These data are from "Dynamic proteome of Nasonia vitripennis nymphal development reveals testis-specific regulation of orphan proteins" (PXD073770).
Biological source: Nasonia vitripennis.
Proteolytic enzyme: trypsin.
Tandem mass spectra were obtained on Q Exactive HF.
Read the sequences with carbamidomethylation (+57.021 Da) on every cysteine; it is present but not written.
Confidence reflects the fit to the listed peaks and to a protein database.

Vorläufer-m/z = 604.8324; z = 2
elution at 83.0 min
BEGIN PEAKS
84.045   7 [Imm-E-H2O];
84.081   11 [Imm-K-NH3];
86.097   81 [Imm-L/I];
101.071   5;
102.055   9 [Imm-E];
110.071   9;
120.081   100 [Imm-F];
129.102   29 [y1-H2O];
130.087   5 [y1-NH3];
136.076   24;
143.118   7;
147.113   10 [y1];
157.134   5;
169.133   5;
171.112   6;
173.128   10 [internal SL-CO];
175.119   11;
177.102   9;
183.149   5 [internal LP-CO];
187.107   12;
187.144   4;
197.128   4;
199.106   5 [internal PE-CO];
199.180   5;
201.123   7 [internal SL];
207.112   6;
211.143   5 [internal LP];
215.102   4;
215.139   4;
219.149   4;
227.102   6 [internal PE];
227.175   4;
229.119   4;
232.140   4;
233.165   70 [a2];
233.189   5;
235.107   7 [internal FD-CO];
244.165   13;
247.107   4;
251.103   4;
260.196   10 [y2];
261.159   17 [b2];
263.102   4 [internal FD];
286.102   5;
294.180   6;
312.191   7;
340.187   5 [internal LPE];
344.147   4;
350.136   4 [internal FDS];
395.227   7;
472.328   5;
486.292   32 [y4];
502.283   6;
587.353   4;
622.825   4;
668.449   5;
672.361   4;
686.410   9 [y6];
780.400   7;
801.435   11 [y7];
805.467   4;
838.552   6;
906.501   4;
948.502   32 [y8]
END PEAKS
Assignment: FIFDSLPELK
Probability: 99%
Other possibilities: none
Calculated mass: 1207.6489 Da; Bonds covered: 6 of 9; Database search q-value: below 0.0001; From protein: Neurochondrin-like protein (103316962, A0A7M7M241); Protein positions: 570-579; Protein's organism: Nasonia vitripennis; Order not shown by the fragments: F1-I2, S5-L6, P7-E8